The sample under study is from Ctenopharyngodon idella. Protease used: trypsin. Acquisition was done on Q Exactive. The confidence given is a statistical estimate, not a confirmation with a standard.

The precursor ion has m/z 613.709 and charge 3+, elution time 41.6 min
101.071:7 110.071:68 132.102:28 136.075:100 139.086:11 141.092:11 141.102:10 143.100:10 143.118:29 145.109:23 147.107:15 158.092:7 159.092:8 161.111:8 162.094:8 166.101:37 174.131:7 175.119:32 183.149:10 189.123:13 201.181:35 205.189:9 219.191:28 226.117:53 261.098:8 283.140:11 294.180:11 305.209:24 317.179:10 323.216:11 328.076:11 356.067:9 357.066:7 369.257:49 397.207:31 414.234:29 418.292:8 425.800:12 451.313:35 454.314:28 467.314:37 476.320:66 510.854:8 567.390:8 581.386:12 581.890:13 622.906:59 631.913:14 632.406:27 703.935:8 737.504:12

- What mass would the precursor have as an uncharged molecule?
  It comes to 1838.105 Da, via (m/z − 1.00728) × 3.

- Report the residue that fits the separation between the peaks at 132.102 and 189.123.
  Gap of 57.021 observed, consistent with residue mass 57.021 for glycine (G).

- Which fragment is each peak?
  132.10 → y1 +L
189.12 → y2 +G
317.18 → y3 +Q
414.23 → y4 +P
737.50 → b1 +(itraq8)-K(itraq8)
369.26 → b1^2+
425.80 → b2^2+ +L
476.32 → b3^2+ +T
581.39 → b5^2+ +PI
631.91 → b6^2+ +T
397.21 → y4-NH3
467.31 → b3-H2O^2+
622.91 → b6-H2O^2+
226.12 → internal PQ
283.14 → internal PQG
101.07 → imm(Q)
136.08 → imm(Y)
305.21 → cleaved tag
581.89 → b5^2+ M+1

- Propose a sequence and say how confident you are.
  (itraq8)-K(itraq8)LTPITYPQGL 99%